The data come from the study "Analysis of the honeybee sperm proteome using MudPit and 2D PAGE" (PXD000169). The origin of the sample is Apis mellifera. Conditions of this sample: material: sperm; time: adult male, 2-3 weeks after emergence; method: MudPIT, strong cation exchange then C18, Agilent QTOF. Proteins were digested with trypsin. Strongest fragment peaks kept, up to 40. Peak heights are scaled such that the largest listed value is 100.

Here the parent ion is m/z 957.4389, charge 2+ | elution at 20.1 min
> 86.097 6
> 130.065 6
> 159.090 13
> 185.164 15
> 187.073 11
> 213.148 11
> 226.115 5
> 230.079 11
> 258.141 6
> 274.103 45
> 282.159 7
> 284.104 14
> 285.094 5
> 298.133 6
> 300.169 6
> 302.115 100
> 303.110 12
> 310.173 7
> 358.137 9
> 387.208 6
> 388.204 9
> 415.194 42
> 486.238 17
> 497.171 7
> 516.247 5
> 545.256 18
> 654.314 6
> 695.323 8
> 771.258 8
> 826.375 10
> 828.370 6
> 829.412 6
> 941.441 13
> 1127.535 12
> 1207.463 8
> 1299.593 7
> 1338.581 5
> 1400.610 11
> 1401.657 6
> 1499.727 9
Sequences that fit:
#1 DWLVTGDGEISDNTTYK (0.99)
Calculated mass: 1912.8691 Da | Precursor error: -3.0 ppm | From protein: Stabilizer of axonemal microtubules 1 isoform X1 (725523, A0A7M7H2L2) | Protein positions: 92-108 | Taxon: Apis mellifera | Observed mass: 1912.863 Da | Order not shown by the fragments: D1-W2, G6-D7, G8-E9, S11-T15, Y16-K17
Peak assignments:
mz,ion
86.097,immonium L/I
159.090,immonium W
187.073,internal-GE
230.079,internal-DN
258.141,internal-VTG
274.103,internal-TGD
284.104,b2-H2O
300.169,internal-WL
302.115,b2
310.173,y2
387.208,a3
415.194,b3
654.314,b6-H2O
826.375,b8-H2O
828.370,y7
941.441,y8
1127.535,y10
1299.593,y12
1400.610,y13
1499.727,y14